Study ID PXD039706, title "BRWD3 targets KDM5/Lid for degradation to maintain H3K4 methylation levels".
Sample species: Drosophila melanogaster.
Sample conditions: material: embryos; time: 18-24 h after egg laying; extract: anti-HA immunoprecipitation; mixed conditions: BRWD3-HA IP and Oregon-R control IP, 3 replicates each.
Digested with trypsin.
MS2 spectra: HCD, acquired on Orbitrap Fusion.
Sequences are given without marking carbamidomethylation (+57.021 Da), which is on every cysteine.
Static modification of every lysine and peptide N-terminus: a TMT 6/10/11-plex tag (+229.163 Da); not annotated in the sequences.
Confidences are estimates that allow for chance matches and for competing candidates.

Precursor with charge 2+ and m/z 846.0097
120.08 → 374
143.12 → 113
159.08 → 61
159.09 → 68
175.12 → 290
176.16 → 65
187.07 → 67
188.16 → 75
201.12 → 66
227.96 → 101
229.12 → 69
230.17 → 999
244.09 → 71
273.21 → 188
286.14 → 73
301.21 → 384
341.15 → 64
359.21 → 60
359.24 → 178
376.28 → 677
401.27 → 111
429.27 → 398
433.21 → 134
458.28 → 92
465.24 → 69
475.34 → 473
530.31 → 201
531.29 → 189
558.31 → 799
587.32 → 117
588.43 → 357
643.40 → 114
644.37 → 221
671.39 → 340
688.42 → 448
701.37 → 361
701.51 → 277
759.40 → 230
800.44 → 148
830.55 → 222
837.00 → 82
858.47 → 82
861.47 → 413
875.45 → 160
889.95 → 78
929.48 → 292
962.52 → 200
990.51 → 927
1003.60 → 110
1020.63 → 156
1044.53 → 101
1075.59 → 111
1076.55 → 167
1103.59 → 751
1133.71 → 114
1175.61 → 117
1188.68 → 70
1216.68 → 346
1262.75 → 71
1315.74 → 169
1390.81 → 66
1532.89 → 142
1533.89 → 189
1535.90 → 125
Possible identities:
1. AQELW[Trp->Kynurenin]ELIVK, 90%
PTMs: oxidation to kynurenine on W5; Elemental formula: C73[13C]8H133N15[15N]2O21; Theoretical neutral mass: 1690.0071 Da; Precursor mass error: -1.3 ppm; Share of listed intensity explained: 65%; Bond coverage: 9 of 9; Precursor neutral mass: 1690.005 Da
Fragment assignments:
| m/z | ion |
|---|---|
| 230.17 | intact tag |
| 990.51 | b6 |
| 558.31 | b3 |
| 1103.59 | b7 |
| 376.28 | y1 |
| 475.34 | y2 |
| 861.47 | b5 |
| 429.27 | b2 |
| 301.21 | b1 |
| 588.43 | y3 |
| 1216.68 | b8 |
| 671.39 | b4 |
| 701.51 | y4 |
| 830.55 | y5 |
| 530.31 | a3 |
| 962.52 | a6 |
| 273.21 | a1 |
| 1315.74 | b9 |
| 1020.63 | y6 |
| 433.21 | int ELW[Trp->Kynurenin] |
| 643.40 | a4 |
| 1133.71 | y7 |
| 1075.59 | a7 |
| 401.27 | a2 |
| 1003.60 | y6-NH3 |
| 837.00 | parent-H2O++ |
| 1262.75 | y8 |
| 1188.68 | a8 |
| 159.09 | imm(W) |
| 1390.81 | y9 |